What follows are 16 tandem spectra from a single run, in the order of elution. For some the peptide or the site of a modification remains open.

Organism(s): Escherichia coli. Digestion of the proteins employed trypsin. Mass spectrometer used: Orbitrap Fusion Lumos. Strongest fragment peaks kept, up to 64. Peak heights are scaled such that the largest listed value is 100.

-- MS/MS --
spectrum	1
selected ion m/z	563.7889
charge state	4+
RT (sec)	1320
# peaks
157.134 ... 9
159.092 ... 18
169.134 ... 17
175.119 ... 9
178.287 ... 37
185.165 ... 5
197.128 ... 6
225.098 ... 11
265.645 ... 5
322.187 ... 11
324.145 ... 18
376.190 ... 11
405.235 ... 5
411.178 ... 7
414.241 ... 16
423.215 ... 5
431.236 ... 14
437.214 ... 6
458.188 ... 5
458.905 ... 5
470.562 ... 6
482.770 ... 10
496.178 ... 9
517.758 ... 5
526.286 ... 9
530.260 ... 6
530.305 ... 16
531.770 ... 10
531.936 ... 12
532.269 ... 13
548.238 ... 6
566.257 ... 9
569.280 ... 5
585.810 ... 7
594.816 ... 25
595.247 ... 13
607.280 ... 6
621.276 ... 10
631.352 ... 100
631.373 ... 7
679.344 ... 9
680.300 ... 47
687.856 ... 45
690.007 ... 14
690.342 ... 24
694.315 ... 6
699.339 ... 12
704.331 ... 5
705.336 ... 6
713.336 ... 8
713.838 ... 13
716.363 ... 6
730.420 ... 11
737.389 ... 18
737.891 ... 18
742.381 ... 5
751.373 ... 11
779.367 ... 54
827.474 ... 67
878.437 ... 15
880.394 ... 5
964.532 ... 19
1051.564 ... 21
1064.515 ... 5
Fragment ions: y1 175.119, y3 431.236, y4 530.305, y5 631.352, y6 730.420, y7 827.474, y7++ 414.241, y8 964.532, y8++ 482.770, y9 1051.564, y9++ 526.286, y10++ 594.816, y11++ 687.856, y11+++ 458.905, y12++ 737.389, y17+++ 690.007, y17++++ 517.758, b3 322.187, b4 437.214, b5 566.257, b6 680.300, b7 779.367, b8 878.437, b9 1064.515, b12++ 713.336, y7-H2O++ 405.235, y10-H2O++ 585.810, y11-NH3++ 679.344, b12-H2O++ 704.331, a2 157.134, a7 751.373, int. PV-CO 169.134, int. PV 197.128, int. HS 225.098, int. WH 324.145, int. WHS 411.178, int. VWH 423.215, int. DENV 458.188, int. HDEN 496.178, int. WHSH 548.238, Imm-W 159.092, y17+++ isotope 690.342, b12++ isotope 713.838, y12++ isotope 737.891
Best candidate: ALHDENVVWHSHPVTVQQR
Assignment confidence: firm
Other contenders: none
Formula: C99H150N32O29
Matched intensity: 80%
Backbone bonds with an ion: 16 of 18
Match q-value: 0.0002
Organism: Escherichia coli

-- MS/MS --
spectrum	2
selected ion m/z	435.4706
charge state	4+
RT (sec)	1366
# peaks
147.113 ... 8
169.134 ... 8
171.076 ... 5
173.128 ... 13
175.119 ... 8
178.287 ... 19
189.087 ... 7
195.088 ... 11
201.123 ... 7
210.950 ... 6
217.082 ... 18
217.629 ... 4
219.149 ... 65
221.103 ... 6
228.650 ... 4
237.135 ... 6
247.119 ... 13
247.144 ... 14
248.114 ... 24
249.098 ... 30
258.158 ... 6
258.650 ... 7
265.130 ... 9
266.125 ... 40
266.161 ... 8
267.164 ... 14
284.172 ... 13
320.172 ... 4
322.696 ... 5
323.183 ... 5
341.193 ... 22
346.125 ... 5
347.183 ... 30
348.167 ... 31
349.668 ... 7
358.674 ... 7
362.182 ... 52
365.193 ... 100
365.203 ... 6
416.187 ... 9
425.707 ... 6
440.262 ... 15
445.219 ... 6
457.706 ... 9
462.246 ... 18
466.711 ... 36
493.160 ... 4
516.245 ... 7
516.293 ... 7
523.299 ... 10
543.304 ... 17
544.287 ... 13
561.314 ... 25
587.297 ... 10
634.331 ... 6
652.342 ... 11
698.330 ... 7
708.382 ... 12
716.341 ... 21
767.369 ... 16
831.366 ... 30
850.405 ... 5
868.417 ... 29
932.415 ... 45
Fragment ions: y1 147.113, y2 284.172, y3 341.193, y4 440.262, y5 587.297, y6 716.341, y6++ 358.674, y7 831.366, y7++ 416.187, y8 932.415, y8++ 466.711, y9++ 516.245, b2 266.125, b3 365.193, b4 462.246, b5 561.314, b6 708.382, y2-H2O 266.161, y3-H2O 323.183, y5-CH4SO 523.299, y6-CH4SO 652.342, y6-H2O 698.330, y6-H2O++ 349.668, y7-CH4SO 767.369, y8-CH4SO 868.417, y8-H2O++ 457.706, b2-H2O 248.114, b2-NH3 249.098, b3-H2O 347.183, b3-NH3 348.167, b4-NH3 445.219, b5-H2O 543.304, b5-NH3 544.287, int. VT-CO 173.128, int. TD-CO 189.087, int. GH 195.088, int. VT 201.123, int. TD 217.082, int. VF-CO 219.149, int. HV 237.135, int. VF 247.144, int. TDE 346.125, int. TDEM(+15.99) 493.160
Best candidate: QHVPVFVTDEM(+15.99)VGHK
Assignment confidence: firm
Other contenders: none
Formula: C77H119N21O23S
Matched intensity: 80%
Backbone bonds with an ion: 13 of 14
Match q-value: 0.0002
Organism: Escherichia coli

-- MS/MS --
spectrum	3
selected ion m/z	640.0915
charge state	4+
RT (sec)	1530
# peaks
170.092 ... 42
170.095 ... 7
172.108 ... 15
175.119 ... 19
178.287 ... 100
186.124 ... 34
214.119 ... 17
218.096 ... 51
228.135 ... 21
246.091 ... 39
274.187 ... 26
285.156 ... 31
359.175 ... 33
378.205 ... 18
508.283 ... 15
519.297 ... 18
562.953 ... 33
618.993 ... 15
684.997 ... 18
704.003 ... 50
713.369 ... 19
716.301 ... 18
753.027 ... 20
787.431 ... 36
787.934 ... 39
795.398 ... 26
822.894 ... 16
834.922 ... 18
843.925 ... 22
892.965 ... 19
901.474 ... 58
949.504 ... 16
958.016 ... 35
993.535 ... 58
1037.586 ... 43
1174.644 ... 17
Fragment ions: y1 175.119, y7 713.369, y10 1037.586, y10++ 519.297, y11 1174.644, y15++ 787.431, y17++ 901.474, y18++ 958.016, y19++ 993.535, b2 246.091, b3 359.175, y17-NH3++ 892.965, y18-NH3++ 949.504, a2 218.096, int. KG 186.124, int. NV 214.119, int. IN 228.135, int. NVA 285.156, y15++ isotope 787.934
Best candidate: NMINVALNNGTLQHPVKGVHTGSR
Assignment confidence: good
Other contenders: none
Formula: C108H181N37O33S
Matched intensity: 57%
Backbone bonds with an ion: 10 of 23
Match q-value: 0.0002
Organism: Escherichia coli

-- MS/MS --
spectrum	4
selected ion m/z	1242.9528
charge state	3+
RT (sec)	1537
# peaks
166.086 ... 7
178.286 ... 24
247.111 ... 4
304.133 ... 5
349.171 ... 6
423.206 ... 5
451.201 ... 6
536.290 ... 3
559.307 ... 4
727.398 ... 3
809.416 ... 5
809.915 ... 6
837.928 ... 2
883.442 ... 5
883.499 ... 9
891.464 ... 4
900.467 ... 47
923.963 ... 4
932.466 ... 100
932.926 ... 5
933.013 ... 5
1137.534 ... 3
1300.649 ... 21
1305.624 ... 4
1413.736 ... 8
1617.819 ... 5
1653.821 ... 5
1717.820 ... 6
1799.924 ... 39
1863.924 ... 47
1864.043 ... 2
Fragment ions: b14 1863.924, b14++ 932.466, b20++ 1305.624, b14-NH3++ 923.963
Best candidate: WQKEIWLFARQDFDERVFTNPYEPVDLER
Assignment confidence: tentative
Other contenders: none

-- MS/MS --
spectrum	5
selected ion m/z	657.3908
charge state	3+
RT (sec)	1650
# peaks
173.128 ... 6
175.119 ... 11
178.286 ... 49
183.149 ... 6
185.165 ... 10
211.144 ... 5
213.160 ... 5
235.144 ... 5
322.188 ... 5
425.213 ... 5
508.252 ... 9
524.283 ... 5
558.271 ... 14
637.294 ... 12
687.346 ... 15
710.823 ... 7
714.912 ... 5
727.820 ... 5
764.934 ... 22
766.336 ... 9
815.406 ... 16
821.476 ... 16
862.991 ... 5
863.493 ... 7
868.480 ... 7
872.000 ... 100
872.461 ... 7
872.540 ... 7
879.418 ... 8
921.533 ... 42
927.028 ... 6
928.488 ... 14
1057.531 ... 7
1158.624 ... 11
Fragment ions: y1 175.119, y11 1158.624, y14++ 764.934, y15++ 821.476, y16++ 872.000, y17++ 921.533, y16-H2O++ 862.991, y16-NH3++ 863.493, b2-NH3 211.144, int. VI-CO 185.165, int. VI 213.160
Best candidate: KVTLTLRPAPANTGVIYR
Assignment confidence: good
Other contenders: none
Formula: C89H152N26O24
Matched intensity: 51%
Backbone bonds with an ion: 6 of 17
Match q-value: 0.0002
Organism: Escherichia coli
Likely interfering peptide: KLHVC(+57.02)GNNPTC(+57.02)DGYEIEEGEFR, charge 4, m/z 656.79; its peaks: y2 322.188, y4 508.252, y5 637.294, y6 766.336, y7 879.418

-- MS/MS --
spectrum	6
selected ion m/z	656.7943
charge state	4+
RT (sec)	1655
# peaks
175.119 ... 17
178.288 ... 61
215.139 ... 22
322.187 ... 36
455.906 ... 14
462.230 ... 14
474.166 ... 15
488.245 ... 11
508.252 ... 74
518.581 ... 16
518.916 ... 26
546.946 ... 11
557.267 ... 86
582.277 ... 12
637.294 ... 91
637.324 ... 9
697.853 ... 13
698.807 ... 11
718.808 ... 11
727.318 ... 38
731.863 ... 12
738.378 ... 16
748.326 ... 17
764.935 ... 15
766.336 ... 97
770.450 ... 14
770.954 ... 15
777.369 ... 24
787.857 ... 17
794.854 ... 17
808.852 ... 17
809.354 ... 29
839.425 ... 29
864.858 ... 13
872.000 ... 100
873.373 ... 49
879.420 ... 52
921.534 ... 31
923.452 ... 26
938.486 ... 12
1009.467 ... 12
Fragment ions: y1 175.119, y2 322.187, y4 508.252, y5 637.294, y6 766.336, y7 879.420, b8 923.452, b8++ 462.230, b12++ 698.807, b13++ 727.318, b14++ 808.852, b15++ 873.373, y6-H2O 748.326, b13-NH3++ 718.808, b15-NH3++ 864.858, int. PTC(+57.02)D 474.166, b14++ isotope 809.354
Best candidate: KLHVC(+57.02)GNNPTC(+57.02)DGYEIEEGEFR
Assignment confidence: good
Other contenders: none
Formula: C110H166N32O39S2
Matched intensity: 50%
Backbone bonds with an ion: 10 of 21
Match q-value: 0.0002
Organism: Escherichia coli

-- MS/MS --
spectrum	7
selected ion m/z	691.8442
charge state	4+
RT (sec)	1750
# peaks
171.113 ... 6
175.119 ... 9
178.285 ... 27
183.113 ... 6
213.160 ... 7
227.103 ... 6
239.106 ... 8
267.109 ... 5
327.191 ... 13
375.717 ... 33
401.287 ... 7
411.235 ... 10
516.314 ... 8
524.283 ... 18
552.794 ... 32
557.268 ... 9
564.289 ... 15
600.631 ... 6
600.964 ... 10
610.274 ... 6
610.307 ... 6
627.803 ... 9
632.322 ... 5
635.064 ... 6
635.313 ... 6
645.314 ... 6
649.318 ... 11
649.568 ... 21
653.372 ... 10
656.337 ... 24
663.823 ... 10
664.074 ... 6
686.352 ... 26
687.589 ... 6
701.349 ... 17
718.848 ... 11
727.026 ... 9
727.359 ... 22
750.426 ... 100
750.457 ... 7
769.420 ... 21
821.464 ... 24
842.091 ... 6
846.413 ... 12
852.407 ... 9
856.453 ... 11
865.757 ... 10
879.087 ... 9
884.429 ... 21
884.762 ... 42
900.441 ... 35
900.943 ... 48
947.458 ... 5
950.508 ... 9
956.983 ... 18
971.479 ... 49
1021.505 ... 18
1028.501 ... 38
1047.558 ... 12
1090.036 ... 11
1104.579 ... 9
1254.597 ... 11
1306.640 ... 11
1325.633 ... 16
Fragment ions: y1 175.119, y4 564.289, y5 701.349, y14++ 900.441, y14+++ 600.631, y15++ 956.983, y16++ 1021.505, y17++ 1090.036, y17+++ 727.026, y20+++ 846.413, y20++++ 635.064, y21++++ 649.318, y22+++ 884.429, b2 171.113, b8 852.407, prec-NH3++++ 687.589, y14+++ isotope 600.964, y20++++ isotope 635.313, y21++++ isotope 649.568, y17+++ isotope 727.359, y22+++ isotope 884.762, y14++ isotope 900.943
Best candidate: LGGPNFHEIPINRPTC(+57.02)PYHNFQR
Assignment confidence: good
Other contenders: none
Formula: C124H182N38O33S
Matched intensity: 35%
Backbone bonds with an ion: 10 of 22
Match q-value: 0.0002
Organism: Escherichia coli

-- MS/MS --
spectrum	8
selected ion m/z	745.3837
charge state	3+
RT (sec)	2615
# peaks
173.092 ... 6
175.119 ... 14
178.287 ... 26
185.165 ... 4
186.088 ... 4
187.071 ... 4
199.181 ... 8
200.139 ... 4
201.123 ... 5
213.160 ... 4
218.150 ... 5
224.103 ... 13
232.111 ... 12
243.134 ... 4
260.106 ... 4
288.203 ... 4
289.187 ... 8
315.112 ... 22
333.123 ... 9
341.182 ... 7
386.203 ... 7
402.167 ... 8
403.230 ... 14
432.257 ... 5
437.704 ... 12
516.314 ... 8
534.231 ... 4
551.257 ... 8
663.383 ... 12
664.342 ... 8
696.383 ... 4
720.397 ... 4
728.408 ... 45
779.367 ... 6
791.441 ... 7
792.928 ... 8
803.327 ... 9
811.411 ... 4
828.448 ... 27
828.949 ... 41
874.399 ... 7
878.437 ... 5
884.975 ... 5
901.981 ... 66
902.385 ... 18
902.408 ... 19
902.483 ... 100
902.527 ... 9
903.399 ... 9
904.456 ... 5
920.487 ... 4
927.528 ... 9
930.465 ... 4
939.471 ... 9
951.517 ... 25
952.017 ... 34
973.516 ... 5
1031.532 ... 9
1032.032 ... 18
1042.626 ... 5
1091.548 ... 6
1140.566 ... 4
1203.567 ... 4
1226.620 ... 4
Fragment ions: y1 175.119, y4 432.257, y9 927.528, y13++ 728.408, y14++ 792.928, y15++ 828.448, y16++ 901.981, y17++ 951.517, y18++ 1031.532, b2 173.092, b3 333.123, b3-H2O 315.112, y15++ isotope 828.949, y16++ isotope 902.483, y17++ isotope 952.017, y18++ isotope 1032.032
Best candidate: ATC(+57.02)VFAEPQFRPAVVESVAR
Assignment confidence: good
Other contenders: none
Formula: C99H156N28O29S
Matched intensity: 56%
Backbone bonds with an ion: 9 of 19
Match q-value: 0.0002
Organism: Escherichia coli

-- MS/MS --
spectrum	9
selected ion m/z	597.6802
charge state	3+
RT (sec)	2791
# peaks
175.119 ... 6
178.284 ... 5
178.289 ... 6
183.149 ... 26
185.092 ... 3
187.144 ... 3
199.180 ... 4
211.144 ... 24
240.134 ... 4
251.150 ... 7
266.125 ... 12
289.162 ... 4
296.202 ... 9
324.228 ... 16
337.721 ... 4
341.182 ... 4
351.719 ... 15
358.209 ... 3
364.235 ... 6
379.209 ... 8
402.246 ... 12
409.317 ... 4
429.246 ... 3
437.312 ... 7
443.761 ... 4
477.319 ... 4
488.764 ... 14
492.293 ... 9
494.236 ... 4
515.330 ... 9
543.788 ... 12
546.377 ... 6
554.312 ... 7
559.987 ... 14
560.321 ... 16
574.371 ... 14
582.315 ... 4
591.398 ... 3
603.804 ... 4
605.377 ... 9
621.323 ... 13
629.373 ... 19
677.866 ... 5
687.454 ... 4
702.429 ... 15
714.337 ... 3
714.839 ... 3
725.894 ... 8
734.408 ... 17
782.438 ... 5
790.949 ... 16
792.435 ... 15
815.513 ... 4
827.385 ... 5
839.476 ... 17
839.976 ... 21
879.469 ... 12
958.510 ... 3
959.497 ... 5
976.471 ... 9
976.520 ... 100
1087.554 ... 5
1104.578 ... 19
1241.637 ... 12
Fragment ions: y1 175.119, y2 289.162, y3 402.246, y4 515.330, y5 629.373, y6 792.435, y7 879.469, y8 976.520, y8++ 488.764, y9 1104.578, y10 1241.637, y10++ 621.323, y11++ 677.866, y12++ 734.408, y13++ 790.949, y14++ 839.476, y14+++ 559.987, b2 211.144, b3 324.228, b4 437.312, b6 687.454, b7 815.513, y8-H2O 958.510, y8-NH3 959.497, y9-NH3 1087.554, y9-H2O++ 543.788, y12-NH3++ 725.894, y13-NH3++ 782.438, a2 183.149, a4 409.317, int. PS 185.092, int. IH 251.150, int. HQ 266.125, int. LIH 364.235, int. IHQ 379.209, int. LLIH 477.319, int. LIHQ 492.293, int. PLLIH 574.371, int. PLLIHQ 702.429, y14+++ isotope 560.321, y14++ isotope 839.976
Best candidate: IPLLIHQPSYNLLNR
Assignment confidence: firm
Other contenders: none
Formula: C83H135N23O21
Matched intensity: 82%
Backbone bonds with an ion: 14 of 14
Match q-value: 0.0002
Organism: Escherichia coli

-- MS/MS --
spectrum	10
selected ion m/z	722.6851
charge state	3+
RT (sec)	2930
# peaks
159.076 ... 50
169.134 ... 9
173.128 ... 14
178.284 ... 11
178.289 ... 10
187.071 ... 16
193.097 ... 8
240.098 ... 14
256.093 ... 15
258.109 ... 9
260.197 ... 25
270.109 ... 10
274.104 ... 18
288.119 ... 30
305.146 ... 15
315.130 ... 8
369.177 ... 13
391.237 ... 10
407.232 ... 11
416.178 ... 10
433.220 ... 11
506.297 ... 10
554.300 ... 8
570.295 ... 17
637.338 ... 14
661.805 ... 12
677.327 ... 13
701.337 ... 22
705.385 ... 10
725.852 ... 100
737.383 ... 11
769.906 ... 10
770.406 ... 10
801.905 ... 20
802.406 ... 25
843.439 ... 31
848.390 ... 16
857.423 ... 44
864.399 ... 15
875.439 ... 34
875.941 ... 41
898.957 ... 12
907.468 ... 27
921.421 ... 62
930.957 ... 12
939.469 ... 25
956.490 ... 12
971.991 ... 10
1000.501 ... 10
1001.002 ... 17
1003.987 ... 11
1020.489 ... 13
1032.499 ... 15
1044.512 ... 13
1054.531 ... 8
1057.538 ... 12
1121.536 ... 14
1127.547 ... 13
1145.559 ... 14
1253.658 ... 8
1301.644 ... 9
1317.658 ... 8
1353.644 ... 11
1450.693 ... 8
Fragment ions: y2 260.197, y3 391.237, y4 554.300, y5 701.337, y6 864.399, y7 921.421, y8 1020.489, y9 1121.536, y11 1317.658, y12++ 737.383, y13++ 801.905, y14++ 875.439, y15++ 939.469, y16++ 1003.987, y17++ 1032.499, b2 159.076, b3 288.119, b4 416.178, b7 848.390, b9 1044.512, b10 1145.559, b12 1301.644, y5-CH4SO 637.338, y7-CH4SO 857.423, y8-CH4SO 956.490, y9-CH4SO 1057.538, y11-CH4SO 1253.658, y12-CH4SO++ 705.385, y13-CH4SO++ 769.906, y14-CH4SO++ 843.439, y15-CH4SO++ 907.468, y15-NH3++ 930.957, y16-CH4SO++ 971.991, y17-CH4SO++ 1000.501, b3-H2O 270.109, b10-H2O 1127.547, int. GE 187.071, int. EQ-H2O 240.098, int. EQ 258.109, int. GEQ 315.130, int. FER 433.220, y13-CH4SO++ isotope 770.406, y13++ isotope 802.406, y14++ isotope 875.941, y17-CH4SO++ isotope 1001.002
Best candidate: TGEQFERPVTVGYM(+15.99)YMLK at M+1
Assignment confidence: good
Other contenders: none
Formula: C97H149N23O29S2
Matched intensity: 72%
Backbone bonds with an ion: 15 of 17

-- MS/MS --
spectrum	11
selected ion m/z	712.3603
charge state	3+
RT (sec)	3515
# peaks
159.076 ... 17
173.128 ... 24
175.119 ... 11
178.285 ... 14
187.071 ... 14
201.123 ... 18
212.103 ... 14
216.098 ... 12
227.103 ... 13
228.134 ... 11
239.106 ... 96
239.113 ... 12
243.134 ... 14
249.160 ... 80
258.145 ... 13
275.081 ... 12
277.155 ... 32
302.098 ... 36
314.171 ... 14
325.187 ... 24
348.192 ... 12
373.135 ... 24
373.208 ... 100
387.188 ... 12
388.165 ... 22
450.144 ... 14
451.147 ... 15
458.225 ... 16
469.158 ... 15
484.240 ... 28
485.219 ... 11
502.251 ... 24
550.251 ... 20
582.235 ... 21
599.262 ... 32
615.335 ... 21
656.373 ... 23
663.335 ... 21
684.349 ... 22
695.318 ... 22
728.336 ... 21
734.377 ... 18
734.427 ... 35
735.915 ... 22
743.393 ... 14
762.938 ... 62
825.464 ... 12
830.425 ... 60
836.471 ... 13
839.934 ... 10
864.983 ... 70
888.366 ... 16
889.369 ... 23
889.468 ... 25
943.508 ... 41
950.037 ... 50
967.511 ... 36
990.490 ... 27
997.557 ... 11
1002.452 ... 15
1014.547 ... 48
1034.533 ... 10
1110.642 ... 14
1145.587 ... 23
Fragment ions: y3 373.208, y4 502.251, y5 615.335, y6 743.393, y7 830.425, y8 943.508, y9 1014.547, y10 1145.587, b2 277.155, b3 348.192, b5 550.251, b6 663.335, b7 734.377, b9 990.490, y2-H2O 258.145, y4-H2O 484.240, a2 249.160, int. IASD 387.188, int. QQM 388.165, int. SQIE 458.225
Best candidate: YIASDIAQQMALSQIEPEK
Assignment confidence: firm
Other contenders: none
Formula: C93H151N23O32S
Matched intensity: 39%
Backbone bonds with an ion: 13 of 18
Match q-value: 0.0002
Organism: Escherichia coli

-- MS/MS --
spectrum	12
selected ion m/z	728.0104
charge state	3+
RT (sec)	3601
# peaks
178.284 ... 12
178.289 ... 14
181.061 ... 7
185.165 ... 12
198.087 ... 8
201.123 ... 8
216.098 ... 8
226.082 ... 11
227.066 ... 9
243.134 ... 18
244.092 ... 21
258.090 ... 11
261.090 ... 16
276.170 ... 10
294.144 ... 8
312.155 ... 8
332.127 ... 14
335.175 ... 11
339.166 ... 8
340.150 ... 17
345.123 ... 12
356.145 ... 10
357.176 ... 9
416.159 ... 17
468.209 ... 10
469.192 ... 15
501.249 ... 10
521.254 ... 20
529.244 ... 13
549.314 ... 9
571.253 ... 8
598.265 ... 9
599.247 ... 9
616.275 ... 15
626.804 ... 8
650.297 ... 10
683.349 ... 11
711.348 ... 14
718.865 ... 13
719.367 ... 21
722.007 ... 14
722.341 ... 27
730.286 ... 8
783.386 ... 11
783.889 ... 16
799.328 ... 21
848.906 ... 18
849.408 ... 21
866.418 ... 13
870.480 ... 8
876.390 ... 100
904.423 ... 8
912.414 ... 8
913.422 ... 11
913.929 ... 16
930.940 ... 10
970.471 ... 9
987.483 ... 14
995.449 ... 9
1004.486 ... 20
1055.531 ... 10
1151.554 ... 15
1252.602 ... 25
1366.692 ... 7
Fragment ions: y3 335.175, y4 521.254, y5 650.297, y7 876.390, y8 1004.486, y9 1151.554, y10 1252.602, y10++ 626.804, y11++ 683.349, y12++ 718.865, y13++ 783.386, y14++ 848.906, y15++ 913.422, b2 244.092, b3 357.176, y15-H2O++ 904.423, b2-H2O 226.082, b2-NH3 227.066, b3-H2O 339.166, b3-NH3 340.150, b4-H2O 468.209, b4-NH3 469.192, b5-H2O 599.247, b7-H2O 799.328, b8-H2O 912.414, a2 216.098, prec-H2O+++ 722.007, prec-NH3+++ 722.341, int. LE 243.134, int. EM 261.090, int. FK 276.170, int. MEA 332.127, int. PEE 356.145, int. PEEWGM 730.286, y12++ isotope 719.367, y13++ isotope 783.889, y14++ isotope 849.408, y15++ isotope 913.929
Best candidate: QDLEMEALTFKPEEWGMK
Assignment confidence: firm
Other contenders: none
Formula: C97H148N22O31S2
Matched intensity: 69%
Backbone bonds with an ion: 13 of 17
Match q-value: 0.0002
Organism: Escherichia coli

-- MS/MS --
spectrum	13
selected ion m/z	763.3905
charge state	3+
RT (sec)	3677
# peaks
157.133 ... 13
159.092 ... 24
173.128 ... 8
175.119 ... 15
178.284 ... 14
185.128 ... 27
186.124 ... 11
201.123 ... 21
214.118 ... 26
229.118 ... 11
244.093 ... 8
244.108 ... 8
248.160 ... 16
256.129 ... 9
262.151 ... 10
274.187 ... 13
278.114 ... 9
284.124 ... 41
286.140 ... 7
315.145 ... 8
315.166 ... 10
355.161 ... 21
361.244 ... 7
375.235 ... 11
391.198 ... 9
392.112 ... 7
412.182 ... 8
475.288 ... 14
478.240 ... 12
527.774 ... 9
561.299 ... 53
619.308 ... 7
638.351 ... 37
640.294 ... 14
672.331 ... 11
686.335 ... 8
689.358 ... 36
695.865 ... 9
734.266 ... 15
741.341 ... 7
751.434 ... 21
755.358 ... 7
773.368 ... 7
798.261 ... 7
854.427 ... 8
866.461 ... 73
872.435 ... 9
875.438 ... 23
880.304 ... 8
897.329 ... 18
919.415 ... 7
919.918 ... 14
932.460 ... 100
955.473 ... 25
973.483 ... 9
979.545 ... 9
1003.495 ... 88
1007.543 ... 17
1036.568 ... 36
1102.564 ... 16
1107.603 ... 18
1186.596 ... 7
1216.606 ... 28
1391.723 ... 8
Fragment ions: y1 175.119, y2 262.151, y3 375.235, y5 561.299, y6 689.358, y7 875.438, y8 932.460, y9 1003.495, y10 1102.564, y11 1216.606, b2 185.128, b7 686.335, b8 773.368, b9 872.435, b10 973.483, b12 1186.596, y6-NH3 672.331, b8-H2O 755.358, b9-H2O 854.427, b10-H2O 955.473, a2 157.133, int. LS-CO 173.128, int. VN-CO 186.124, int. LS 201.123, int. VN 214.118, int. GW 244.108, int. WQ 315.145, int. TVN 315.166, Imm-W 159.092
Best candidate: IALSDADSVTVNVAGWQGEISR
Assignment confidence: firm
Other contenders: none
Formula: C98H158N28O35
Matched intensity: 54%
Backbone bonds with an ion: 15 of 21
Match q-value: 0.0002
Organism: Escherichia coli

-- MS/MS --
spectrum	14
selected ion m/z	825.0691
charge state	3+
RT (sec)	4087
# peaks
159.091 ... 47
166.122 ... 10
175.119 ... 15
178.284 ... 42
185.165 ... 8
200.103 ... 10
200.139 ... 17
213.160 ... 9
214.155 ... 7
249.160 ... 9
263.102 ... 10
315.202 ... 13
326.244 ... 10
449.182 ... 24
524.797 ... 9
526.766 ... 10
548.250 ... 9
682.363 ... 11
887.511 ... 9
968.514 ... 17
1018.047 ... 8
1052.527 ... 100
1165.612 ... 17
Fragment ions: y1 175.119, y6 682.363, y9 1052.527, y9++ 526.766, y10 1165.612, b2 263.102, b3 449.182, b4 548.250, int. AQ 200.103, Imm-W 159.091
Best candidate: FDWVVEEGFAQIPSWHAAVER
Assignment confidence: good
Other contenders: none
Formula: C116H161N29O32
Matched intensity: 60%
Backbone bonds with an ion: 7 of 20
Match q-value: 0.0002
Organism: Escherichia coli

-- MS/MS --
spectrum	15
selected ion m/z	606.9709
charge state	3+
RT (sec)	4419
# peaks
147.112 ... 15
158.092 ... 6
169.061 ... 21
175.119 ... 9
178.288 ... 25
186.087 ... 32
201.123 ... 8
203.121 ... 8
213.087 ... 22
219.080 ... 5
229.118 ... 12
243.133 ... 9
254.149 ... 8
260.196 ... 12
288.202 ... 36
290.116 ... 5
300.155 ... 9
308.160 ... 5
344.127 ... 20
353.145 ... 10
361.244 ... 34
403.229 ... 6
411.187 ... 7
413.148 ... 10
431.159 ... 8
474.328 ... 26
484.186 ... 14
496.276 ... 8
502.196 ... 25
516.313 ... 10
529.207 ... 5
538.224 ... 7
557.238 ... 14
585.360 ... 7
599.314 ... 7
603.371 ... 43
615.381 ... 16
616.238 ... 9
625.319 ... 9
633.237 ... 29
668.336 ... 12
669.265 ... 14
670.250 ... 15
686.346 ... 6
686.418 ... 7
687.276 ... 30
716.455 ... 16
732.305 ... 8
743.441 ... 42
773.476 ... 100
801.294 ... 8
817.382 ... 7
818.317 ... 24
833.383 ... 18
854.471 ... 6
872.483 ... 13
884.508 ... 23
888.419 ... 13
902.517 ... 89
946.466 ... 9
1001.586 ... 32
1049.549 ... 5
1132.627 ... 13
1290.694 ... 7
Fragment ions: y1 147.112, y2 260.196, y3 361.244, y4 474.328, y5 603.371, y6 716.455, y7 773.476, y8 902.517, y9 1001.586, y10 1132.627, y12 1290.694, b2 186.087, b5 529.207, b6 616.238, b7 687.276, b8 818.317, y5-H2O 585.360, y8-H2O 884.508, b2-NH3 169.061, b7-H2O 669.265, b7-NH3 670.250, b8-NH3 801.294, a2 158.092, int. VE-CO 201.123, int. PD 213.087, int. MS 219.080, int. VE 229.118, int. IE 243.133, int. MSA 290.116, int. EGI 300.155, int. PDM 344.127, int. PDMS 431.159, int. PDMSA 502.196, int. PDMSAM 633.237
Best candidate: ANPDMSAMVEGIELTLK
Assignment confidence: firm
Other contenders: none
Formula: C77H131N19O27S2
Matched intensity: 67%
Backbone bonds with an ion: 13 of 16
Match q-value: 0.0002
Organism: Escherichia coli

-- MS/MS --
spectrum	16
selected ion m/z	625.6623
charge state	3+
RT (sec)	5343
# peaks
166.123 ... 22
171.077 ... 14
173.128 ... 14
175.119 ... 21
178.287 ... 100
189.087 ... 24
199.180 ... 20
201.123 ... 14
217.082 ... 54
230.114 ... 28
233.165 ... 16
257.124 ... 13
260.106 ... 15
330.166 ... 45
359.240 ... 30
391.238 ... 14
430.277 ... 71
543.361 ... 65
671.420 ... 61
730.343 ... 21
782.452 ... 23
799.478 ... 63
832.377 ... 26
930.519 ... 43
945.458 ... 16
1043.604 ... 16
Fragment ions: y1 175.119, y3 359.240, y4 430.277, y5 543.361, y6 671.420, y7 799.478, y8 930.519, y9 1043.604, b2 217.082, b3 330.166, b7 832.377, b8 945.458, y7-NH3 782.452, a2 189.087, int. QQ 257.124, int. MQ 260.106
Best candidate: SELIEEMLMQQLAALR
Assignment confidence: firm
Other contenders: none
Formula: C80H139N21O26S2
Matched intensity: 69%
Backbone bonds with an ion: 10 of 15
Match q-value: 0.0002
Organism: Escherichia coli